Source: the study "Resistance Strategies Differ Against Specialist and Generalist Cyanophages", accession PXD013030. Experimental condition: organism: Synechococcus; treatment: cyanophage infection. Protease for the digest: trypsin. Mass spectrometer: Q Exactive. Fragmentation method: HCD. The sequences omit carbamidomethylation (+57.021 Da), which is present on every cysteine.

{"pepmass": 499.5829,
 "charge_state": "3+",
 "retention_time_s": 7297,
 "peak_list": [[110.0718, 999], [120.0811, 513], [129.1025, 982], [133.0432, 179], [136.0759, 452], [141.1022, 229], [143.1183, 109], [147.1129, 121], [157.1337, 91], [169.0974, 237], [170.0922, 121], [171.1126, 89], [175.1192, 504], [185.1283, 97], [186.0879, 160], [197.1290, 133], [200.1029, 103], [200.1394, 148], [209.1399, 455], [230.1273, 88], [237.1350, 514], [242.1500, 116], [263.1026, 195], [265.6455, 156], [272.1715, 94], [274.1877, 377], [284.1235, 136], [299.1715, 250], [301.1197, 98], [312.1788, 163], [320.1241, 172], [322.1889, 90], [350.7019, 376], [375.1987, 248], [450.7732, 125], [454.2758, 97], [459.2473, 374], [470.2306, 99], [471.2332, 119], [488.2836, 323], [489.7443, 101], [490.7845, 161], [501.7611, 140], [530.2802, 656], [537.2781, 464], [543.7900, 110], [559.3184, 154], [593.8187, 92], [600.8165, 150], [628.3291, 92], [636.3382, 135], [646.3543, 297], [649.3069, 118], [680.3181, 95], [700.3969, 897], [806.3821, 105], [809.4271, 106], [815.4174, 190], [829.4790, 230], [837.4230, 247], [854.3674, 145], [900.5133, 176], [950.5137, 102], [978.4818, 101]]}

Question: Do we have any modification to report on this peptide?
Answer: The answer is no.

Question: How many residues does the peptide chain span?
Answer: 13 residues.

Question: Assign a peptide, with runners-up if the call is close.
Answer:
* AKDGFYDGLAFHR: 99%

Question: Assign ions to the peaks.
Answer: imm(H) = 110.0718, y6 = 700.3969, y4 = 530.2802, imm(F) = 120.0811, y1 = 175.1192, imm(Y) = 136.0759, y6²⁺ = 350.7019, y3 = 459.2473, y7 = 815.4174, int. DGF = 320.1241, y2 = 312.1788, y4²⁺ = 265.6455, b2 = 200.1394, b8 = 854.3674, y11²⁺ = 649.3069, int. GLA = 242.1500, int. GL-CO = 143.1183, y8 = 978.4818, y8²⁺ = 489.7443, int. LA = 185.1283, int. LA-CO = 157.1337, y5²⁺ = 322.1889, int. GL = 171.1126, y3²⁺ = 230.1273